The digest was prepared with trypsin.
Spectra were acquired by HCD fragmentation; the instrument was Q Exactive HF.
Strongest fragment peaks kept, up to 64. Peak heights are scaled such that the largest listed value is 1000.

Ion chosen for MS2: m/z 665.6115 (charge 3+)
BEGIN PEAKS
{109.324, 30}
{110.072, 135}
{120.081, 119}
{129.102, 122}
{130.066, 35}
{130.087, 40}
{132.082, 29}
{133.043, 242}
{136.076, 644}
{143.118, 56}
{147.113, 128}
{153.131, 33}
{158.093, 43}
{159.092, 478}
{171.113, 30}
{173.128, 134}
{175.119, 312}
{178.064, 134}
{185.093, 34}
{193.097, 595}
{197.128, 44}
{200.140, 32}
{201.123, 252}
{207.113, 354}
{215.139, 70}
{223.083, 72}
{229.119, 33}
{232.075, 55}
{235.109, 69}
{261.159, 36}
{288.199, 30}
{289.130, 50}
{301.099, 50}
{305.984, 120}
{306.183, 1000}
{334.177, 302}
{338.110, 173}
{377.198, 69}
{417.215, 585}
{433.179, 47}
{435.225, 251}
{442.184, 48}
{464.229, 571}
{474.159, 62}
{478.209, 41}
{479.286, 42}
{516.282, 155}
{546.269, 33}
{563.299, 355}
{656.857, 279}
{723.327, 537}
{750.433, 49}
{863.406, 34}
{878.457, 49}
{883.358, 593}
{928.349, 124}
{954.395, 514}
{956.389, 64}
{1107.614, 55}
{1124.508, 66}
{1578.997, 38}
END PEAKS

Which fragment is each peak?
133.04 = imm(C(cam)) | 136.08 = imm(Y) | 143.12 = int(GI-CO) | 158.09 = y1-NH3 | 159.09 = imm(W) | 171.11 = int(GI) | 175.12 = y1 | 207.11 = a2 | 232.08 = int(AC(cam)) | 235.11 = b2 | 289.13 = y2-NH3 | 334.18 = int(YGI) | 377.20 = y3 | 433.18 = y7-H2O(2+) | 442.18 = y7(2+) | 464.23 = y4 | 474.16 = int(WGDD) | 478.21 = b4 | 546.27 = y5-NH3 | 563.30 = y5 | 723.33 = y6 | 883.36 = y7 | 928.35 = b8 | 954.40 = y8 | 1124.51 = y10

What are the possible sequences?
AYWGDDYGIAC(cam)C(cam)VSAMR (confidence 99%)